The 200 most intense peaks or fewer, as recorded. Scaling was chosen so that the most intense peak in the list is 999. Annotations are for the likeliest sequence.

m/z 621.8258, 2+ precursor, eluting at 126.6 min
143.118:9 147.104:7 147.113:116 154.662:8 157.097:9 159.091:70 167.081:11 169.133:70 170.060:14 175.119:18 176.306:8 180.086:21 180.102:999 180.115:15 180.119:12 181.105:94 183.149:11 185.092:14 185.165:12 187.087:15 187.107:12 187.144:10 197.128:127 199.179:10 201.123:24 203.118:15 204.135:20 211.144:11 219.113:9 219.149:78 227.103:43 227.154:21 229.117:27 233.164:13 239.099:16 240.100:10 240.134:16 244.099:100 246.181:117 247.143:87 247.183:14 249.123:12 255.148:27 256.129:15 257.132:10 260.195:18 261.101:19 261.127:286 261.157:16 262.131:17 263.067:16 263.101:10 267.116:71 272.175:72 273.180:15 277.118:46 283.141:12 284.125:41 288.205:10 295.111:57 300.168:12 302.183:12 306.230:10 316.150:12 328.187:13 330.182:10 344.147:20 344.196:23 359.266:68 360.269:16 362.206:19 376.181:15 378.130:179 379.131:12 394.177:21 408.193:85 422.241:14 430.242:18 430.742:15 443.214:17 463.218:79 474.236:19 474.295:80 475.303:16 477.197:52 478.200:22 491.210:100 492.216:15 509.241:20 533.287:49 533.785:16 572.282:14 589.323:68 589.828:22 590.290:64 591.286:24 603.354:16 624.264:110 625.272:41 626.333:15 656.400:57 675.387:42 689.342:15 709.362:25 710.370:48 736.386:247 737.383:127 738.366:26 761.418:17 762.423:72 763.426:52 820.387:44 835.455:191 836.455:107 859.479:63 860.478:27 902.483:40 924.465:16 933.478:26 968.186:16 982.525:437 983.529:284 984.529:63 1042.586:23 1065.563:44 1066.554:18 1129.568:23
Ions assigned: 147.113 (y_1), 246.181 (y_2), 359.266 (y_3), 474.295 (y_4), 589.323 (y_5), 736.386 (y_6), 835.455 (y_7), 982.525 (y_8), 1129.568 (y_9), 261.127 (b_2), 408.193 (b_3), 1065.563 (y_9-CH4SO), 197.128 (b_2-CH4SO), 344.196 (b_3-CH4SO), 820.387 (b_7-CH4SO), 933.478 (b_8-CH4SO), 589.828 (p-CH4SO++), 328.187 (internal DIV), 344.147 (internal DDI), 378.130 (internal FDD), 394.177 (internal M(ox)FV), 443.214 (internal DDIV), 477.197 (internal VFDD), 509.241 (internal FVFD), 247.183 (y_2 13C), 262.131 (b_2 13C), 360.269 (y_3 13C), 379.131 (internal FDD 13C), 478.200 (internal VFDD 13C), 737.383 (y_6 13C), 836.455 (y_7 13C), 983.529 (y_8 13C), 984.529 (y_8 13C2)
Candidates:
1) LM(ox)FVFDDIVK (99%)
PTMs: oxidation on M2; Calculated mass: 1241.6366 Da; Error: +0.4 ppm; Explained intensity: 45%; Bond coverage: 9 of 9; Source protein: Flagellar motor switch protein FliG (B9G79_02455, A0A1Z3N547)

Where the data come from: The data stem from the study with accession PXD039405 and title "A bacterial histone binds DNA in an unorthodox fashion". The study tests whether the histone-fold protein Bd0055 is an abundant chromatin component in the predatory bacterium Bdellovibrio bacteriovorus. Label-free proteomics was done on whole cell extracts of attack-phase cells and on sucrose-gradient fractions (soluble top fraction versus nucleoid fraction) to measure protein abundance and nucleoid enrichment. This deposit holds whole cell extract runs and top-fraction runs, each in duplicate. Sample conditions: organism: Bdellovibrio bacteriovorus; material: cells; extract: whole cell extract; method: Q Exactive, HCD, 120 min gradient. The enzyme used for digestion was trypsin. How were the ions fragmented? By HCD.